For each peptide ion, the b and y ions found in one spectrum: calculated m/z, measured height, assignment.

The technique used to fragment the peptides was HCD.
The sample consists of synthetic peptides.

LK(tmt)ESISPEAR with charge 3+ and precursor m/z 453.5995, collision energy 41
[
175.119,72 (y1+)
236.178,2 (b2++)
236.629,29 (y4++)
246.156,100 (y2+)
375.199,26 (y3+)
471.349,74 (b2+)
472.251,71 (y4+)
559.283,95 (y5+)
600.392,30 (b3+)
623.354,7 (y9++)
672.367,24 (y6+)
687.424,28 (b4+)
759.400,16 (y7+)
888.442,6 (y8+)
]

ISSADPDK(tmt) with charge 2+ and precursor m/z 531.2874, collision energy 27
[
201.123,10 (b2+)
288.155,2 (b3+)
352.195,12 (y4++)
359.193,4 (b4+)
376.276,10 (y1+)
431.229,6 (y6++)
474.219,26 (b5+)
474.745,9 (y7++)
491.303,4 (y2+)
588.355,100 (y3+)
703.382,21 (y4+)
774.419,6 (y5+)
861.452,8 (y6+)
948.484,3 (y7+)
]

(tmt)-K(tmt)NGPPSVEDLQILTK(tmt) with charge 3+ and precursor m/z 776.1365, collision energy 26
[
351.239,3 (b2++)
376.276,18 (y1+)
379.750,4 (b3++)
416.279,1 (y5++)
428.276,4 (b4++)
477.323,40 (y2+)
520.319,6 (b6++)
569.853,13 (b7++)
587.428,1 (b1+)
590.407,57 (y3+)
634.374,18 (b8++)
691.888,66 (b9++)
703.492,34 (y4+)
748.430,45 (b10++)
758.492,3 (b3+)
784.958,4 (y12++)
812.459,100 (b11++)
813.469,13 (y13++)
831.550,19 (y5+)
869.001,64 (b12++)
925.543,30 (b13++)
944.634,12 (y6+)
976.067,9 (b14++)
1059.661,4 (y7+)
1188.704,4 (y8+)
1382.768,1 (b9+)
1495.852,3 (b10+)
]

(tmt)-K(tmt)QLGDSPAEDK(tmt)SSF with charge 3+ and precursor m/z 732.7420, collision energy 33
[
294.218,4 (b1++)
358.247,10 (b2++)
414.789,11 (b3++)
443.300,6 (b4++)
500.813,100 (b5++)
544.329,21 (b6++)
555.287,8 (y8++)
587.428,3 (b1+)
592.856,3 (b7++)
628.374,7 (b8++)
692.895,7 (b9++)
697.408,17 (y4+)
715.487,2 (b2+)
750.409,16 (b10++)
812.435,6 (y5+)
828.571,1 (b3+)
941.478,5 (y6+)
1000.619,6 (b5+)
1012.515,6 (y7+)
1087.651,4 (b6+)
1109.568,7 (y8+)
1196.600,12 (y9+)
1368.648,2 (y11+)
]